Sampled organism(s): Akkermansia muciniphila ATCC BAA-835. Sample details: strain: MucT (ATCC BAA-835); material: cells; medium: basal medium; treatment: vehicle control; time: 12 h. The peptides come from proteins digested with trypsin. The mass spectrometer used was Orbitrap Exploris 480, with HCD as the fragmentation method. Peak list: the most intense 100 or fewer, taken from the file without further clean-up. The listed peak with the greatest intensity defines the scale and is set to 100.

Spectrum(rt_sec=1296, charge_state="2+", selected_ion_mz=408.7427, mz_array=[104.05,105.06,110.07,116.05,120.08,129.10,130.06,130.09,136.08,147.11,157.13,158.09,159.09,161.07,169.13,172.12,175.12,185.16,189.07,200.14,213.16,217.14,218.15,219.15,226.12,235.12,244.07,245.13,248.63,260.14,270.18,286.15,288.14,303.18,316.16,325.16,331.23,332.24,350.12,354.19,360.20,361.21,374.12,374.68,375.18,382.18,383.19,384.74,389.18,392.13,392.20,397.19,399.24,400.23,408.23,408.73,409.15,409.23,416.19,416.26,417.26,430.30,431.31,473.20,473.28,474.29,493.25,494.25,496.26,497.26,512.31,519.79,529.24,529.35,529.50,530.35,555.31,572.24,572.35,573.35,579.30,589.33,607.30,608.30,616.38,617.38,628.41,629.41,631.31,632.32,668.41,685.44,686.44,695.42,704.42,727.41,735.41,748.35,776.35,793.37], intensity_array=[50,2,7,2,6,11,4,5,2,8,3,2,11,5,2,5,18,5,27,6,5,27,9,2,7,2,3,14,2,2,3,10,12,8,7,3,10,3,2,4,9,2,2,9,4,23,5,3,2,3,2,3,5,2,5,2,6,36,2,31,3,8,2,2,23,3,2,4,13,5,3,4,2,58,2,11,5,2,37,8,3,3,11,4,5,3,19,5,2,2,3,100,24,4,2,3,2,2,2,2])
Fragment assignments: 175.12 = y1, 303.18 = y2, 416.26 = y3, 529.35 = y4, 628.41 = y5, 685.44 = y6, 189.07 = b2, 288.14 = b3, 158.09 = y1-NH3, 286.15 = y2-NH3, 399.24 = y3-NH3, 512.31 = y4-NH3, 668.41 = y6-NH3, 161.07 = a2, 260.14 = a3, 400.23 = p-NH3 2+, 185.16 = internal VL-CO, 213.16 = internal VL, 270.18 = internal GVL, 104.05 = Imm-M, 105.06 = Imm-M isotope, 417.26 = y3 isotope, 530.35 = y4 isotope, 629.41 = y5 isotope, 686.44 = y6 isotope
Candidate: MGVLLQR (99%)
Modified residues: none
Calculated monoisotopic mass: 815.4687 Da
Error: +2.6 ppm
Share of listed intensity explained: 48%
Bond coverage: 6 of 6
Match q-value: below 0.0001
Residues the ladder does not order: none